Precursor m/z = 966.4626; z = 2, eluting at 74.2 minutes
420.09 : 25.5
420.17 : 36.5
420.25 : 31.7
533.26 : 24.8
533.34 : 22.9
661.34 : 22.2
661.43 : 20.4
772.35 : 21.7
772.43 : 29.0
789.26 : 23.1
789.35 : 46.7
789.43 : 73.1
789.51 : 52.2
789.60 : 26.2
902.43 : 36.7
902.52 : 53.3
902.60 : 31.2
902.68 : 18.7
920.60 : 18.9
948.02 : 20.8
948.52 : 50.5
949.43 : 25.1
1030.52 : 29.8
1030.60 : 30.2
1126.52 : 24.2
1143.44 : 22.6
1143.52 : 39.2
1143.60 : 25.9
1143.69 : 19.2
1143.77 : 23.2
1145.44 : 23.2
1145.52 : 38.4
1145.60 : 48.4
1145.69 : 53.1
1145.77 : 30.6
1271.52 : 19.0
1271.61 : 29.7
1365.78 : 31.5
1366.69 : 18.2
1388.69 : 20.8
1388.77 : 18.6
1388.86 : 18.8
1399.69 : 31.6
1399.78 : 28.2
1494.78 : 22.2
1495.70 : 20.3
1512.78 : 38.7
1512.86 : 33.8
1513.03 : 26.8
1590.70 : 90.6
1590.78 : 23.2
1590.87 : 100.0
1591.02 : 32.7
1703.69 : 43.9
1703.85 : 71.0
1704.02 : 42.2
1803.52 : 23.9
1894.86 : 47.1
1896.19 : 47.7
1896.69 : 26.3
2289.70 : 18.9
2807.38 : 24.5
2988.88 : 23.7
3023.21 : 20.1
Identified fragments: 420.17 y3; 533.26 y4; 661.34 y5; 789.43 y6; 902.60 y7; 1030.60 y8; 1145.69 y9; 1388.69 y11; 1590.87 y13; 1703.85 y14; 1143.52 b10; 1271.61 b11; 1399.69 b12; 1512.78 b13; 772.43 y6-NH3; 1126.52 b10-NH3; 1494.78 b13-H2O
Suggested sequence: DLISDNEDQIQQITD[Carbamidomethyl]K, probability 0.70
Precursor neutral mass: 1930.911 Da

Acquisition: The study covers Mycoplasmoides genitalium G37 and Mycoplasma mycoides subsp. capri str. GM12. The sample: strain: JCVI-Syn3A; material: membrane-enriched cell fraction; genotype: synthetic minimal genome; medium: SP4 medium with 3 mg/mL maltose; time: stationary phase; extract: trypsin/Lys-C digest, C18 cleanup. Protein cleavage by trypsin. The mass spectrometer used for acquisition was LTQ Orbitrap Velos Pro. Fragment masses are of low resolution, good to about 0.5 m/z.